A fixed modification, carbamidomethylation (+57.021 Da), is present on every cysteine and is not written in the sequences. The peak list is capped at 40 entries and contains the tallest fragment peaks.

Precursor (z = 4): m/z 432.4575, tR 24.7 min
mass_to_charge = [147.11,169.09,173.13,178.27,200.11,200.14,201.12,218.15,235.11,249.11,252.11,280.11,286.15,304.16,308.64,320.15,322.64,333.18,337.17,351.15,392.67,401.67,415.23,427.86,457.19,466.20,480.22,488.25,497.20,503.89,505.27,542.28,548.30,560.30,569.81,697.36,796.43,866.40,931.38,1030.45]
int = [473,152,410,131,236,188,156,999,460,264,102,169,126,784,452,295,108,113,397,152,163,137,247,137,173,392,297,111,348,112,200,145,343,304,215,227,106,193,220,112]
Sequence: [Carbamyl]-RHCFGTEVHNLDAK
Match confidence: 0.90
Lower-ranked matches: none found
Modifications: carbamylation on the N-terminus
Elemental formula: C72H111N25O23S
Calculated mass: 1725.8005 Da
Precursor error: +0.2 ppm
Intensity explained: 63%
Backbone bonds with an ion: 13 of 13
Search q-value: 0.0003
From protein: Fanconi anemia group J protein (BRIP1, Q9BX63)
Position in protein: 173-186
Order not fixed by the main ion series: none
Ions assigned:
m/z 147.11: y1
m/z 218.15: y2
m/z 333.18: y3
m/z 560.30: y5
m/z 697.36: y6
m/z 796.43: y7
m/z 542.28: y10++
m/z 200.11: b1
m/z 337.17: b2
m/z 169.09: b2++
m/z 497.20: b3
m/z 249.11: b3++
m/z 322.64: b4++
m/z 351.15: b5++
m/z 401.67: b6++
m/z 931.38: b7
m/z 466.20: b7++
m/z 1030.45: b8
m/z 427.86: b10+++
m/z 503.89: b12+++
m/z 200.14: y2-H2O
m/z 201.12: y2-NH3
m/z 320.15: b2-NH3
m/z 392.67: b6-H2O++
m/z 457.19: b7-H2O++
m/z 252.11: internal HN
m/z 480.22: internal EVHN

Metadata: Species in the dataset: Homo sapiens and Mus musculus. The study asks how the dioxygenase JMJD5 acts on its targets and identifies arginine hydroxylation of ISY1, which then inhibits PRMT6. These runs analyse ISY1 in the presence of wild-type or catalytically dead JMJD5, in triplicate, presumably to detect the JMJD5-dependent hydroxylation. Proteins were digested with trypsin. Instrument: Orbitrap Fusion Lumos, HCD.